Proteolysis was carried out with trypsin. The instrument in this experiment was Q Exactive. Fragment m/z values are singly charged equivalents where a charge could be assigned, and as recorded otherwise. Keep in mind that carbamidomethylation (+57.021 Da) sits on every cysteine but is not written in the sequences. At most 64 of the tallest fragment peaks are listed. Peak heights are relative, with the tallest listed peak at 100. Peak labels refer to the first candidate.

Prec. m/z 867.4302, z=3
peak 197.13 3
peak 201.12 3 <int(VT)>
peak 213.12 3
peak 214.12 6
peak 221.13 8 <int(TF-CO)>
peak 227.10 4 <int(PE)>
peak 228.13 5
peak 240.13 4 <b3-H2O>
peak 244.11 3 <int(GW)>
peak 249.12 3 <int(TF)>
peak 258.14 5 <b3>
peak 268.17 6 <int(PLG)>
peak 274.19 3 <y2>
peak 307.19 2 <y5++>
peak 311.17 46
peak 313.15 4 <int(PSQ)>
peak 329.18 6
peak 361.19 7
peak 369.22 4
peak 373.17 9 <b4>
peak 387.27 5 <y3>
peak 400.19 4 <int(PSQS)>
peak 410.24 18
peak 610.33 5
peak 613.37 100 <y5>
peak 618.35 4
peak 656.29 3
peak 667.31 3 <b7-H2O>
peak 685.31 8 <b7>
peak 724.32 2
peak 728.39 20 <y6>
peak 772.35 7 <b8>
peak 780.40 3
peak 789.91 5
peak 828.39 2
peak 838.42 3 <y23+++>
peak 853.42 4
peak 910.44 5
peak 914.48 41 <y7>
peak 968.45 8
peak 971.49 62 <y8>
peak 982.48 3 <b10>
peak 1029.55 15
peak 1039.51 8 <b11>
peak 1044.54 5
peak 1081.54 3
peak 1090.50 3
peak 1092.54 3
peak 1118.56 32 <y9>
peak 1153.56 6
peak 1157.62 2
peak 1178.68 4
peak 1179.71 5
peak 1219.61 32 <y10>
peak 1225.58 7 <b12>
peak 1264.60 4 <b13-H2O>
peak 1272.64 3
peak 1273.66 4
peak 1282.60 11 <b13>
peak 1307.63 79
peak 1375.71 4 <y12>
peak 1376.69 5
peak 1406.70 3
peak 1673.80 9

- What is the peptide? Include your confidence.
  SAVDPSQSPLGWGVTFGWDPELVR
Reliability: 99%